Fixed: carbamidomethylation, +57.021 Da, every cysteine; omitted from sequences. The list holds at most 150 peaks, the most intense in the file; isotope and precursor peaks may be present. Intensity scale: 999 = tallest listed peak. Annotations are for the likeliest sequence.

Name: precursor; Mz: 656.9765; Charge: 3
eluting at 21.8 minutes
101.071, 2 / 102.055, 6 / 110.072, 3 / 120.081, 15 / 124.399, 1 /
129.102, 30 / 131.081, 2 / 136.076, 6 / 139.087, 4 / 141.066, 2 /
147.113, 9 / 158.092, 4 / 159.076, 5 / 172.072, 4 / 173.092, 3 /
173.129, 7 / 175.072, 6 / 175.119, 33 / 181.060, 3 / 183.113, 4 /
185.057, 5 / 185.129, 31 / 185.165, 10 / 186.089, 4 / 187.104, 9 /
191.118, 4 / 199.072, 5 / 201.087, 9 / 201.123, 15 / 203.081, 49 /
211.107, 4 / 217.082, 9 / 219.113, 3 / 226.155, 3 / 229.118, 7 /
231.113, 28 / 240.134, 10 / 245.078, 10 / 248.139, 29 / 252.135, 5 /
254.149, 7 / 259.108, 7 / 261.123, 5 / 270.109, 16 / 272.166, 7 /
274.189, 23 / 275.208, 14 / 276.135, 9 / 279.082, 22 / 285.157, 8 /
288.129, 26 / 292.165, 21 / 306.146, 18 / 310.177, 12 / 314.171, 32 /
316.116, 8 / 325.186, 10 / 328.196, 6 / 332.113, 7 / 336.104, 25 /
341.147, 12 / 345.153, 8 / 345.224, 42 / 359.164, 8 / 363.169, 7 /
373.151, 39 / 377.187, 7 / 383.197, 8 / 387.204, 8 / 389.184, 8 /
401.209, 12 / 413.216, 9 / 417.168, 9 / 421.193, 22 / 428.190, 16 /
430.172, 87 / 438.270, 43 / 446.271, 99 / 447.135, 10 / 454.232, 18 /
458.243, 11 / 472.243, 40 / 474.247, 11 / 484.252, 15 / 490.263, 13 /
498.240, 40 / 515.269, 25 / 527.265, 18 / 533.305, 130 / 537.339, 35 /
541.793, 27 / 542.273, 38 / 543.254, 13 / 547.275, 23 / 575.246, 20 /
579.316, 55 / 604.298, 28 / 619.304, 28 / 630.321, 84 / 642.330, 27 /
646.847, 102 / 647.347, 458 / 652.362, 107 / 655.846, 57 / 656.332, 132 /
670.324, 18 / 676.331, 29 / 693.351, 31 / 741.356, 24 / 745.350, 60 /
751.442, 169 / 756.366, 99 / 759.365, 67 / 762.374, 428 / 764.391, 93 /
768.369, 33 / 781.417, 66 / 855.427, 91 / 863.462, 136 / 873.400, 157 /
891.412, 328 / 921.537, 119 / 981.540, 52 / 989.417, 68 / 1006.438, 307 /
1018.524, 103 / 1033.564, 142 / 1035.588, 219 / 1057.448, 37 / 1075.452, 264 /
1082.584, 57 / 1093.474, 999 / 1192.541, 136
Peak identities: 175.119 is y1 +R; 274.189 is y2 +V; 345.224 is y3 +A; 446.271 is y4 +T; 533.305 is y5 +S; 647.347 is y6 +N; 762.374 is y7 +D; 891.412 is y8 +E; 1006.438 is y9 +D; 1093.474 is y10 +S; 1192.541 is y11 +V; 185.129 is b2 +LA; 314.171 is b3 +E; 401.209 is b4 +S; 472.243 is b5 +A; 619.304 is b6 +F; 676.331 is b7 +G; 158.092 is y1-NH3; 328.196 is y3-NH3; 630.321 is y6-NH3; 745.350 is y7-NH3; 873.400 is y8-H2O; 989.417 is y9-NH3; 1075.452 is y10-H2O; 383.197 is b4-H2O; 454.232 is b5-H2O; 759.365 is b8-H2O; 131.081 is internal SA-CO; 141.066 is internal SA-H2O; 159.076 is internal SA; 173.092 is internal TA; 173.129 is internal TV-CO; 183.113 is internal TV-H2O; 191.118 is internal AF-CO; 199.072 is internal ES-H2O; 201.087 is internal AE; 201.123 is internal TV; 217.082 is internal ES; 219.113 is internal AF; 245.078 is internal DE; 276.135 is internal AFG; 306.146 is internal SAF; 363.169 is internal SAFG; 447.135 is internal SDED; 102.055 is imm E; 120.081 is imm F
Hits:
* LAESAFGTVSDEDNSTAVR [near certain, 99%]
Formula: C81H129N23O34; Monoisotopic mass: 1967.9072 Da; Error: +0.2 ppm; Matched intensity: 57%; Bond coverage: 17 of 18; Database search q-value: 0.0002; Protein: mitochondrial processing peptidase (PPAR00522_LOCUS13793, A0A7S0V6E6); Location: 256-274; Measured neutral mass: 1967.908 Da; Order not fixed by the main ion series: L1-A2

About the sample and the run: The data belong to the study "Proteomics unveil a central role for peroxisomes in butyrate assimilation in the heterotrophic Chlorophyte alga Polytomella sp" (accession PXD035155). The sample under study is from Polytomella sp. SAG 198.80. Experimental condition: strain: SAG 198.80; material: cells; medium: HBP medium with butyrate (1 gC/L); time: exponential growth phase. Proteins were proteolysed with trypsin. Mass spectrometer: Q Exactive HF.